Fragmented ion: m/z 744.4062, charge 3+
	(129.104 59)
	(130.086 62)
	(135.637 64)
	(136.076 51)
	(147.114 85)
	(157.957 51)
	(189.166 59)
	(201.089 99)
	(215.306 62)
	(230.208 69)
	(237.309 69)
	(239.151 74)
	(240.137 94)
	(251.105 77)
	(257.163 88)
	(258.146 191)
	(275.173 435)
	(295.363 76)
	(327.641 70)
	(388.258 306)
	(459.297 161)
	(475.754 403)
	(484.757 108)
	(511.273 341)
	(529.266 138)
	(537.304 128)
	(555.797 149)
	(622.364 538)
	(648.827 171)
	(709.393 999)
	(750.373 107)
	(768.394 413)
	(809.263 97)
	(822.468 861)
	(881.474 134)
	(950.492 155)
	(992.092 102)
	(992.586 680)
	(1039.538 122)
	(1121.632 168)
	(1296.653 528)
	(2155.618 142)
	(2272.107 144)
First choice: IGSSPSPAALSAAEGLISYAIQK
Confidence: very high
Monoisotopic mass: 2230.1845 Da; Precursor mass error: +5.5 ppm; Explained intensity: 63%; Bonds covered: 13 of 22; Precursor neutral mass: 2230.197 Da; Residues the ladder does not order: I1-S3, S4-S6, P7-A9, S11-A13
Peak annotations: 147.114: y1 +K, 275.173: y2 +Q, 388.258: y3 +I, 459.297: y4 +A, 622.364: y5 +Y, 709.393: y6 +S, 992.586: y9 +GLI, 1121.632: y10 +E, 258.146: b3 +IGS, 529.266: b6 +SPS, 768.394: b9 +PAA, 881.474: b10 +L, 1296.653: b15, 129.104: y1-H2O, 130.086: y1-NH3, 257.163: y2-H2O, 240.137: b3-H2O, 950.492: b11-H2O, 201.089: AE internal, 251.105: SY internal, 537.304: PSPAAL internal, 136.076: immonium Y

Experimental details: The material is from Homo sapiens. The peptides result from digestion with trypsin. The data were collected using HCD fragmentation.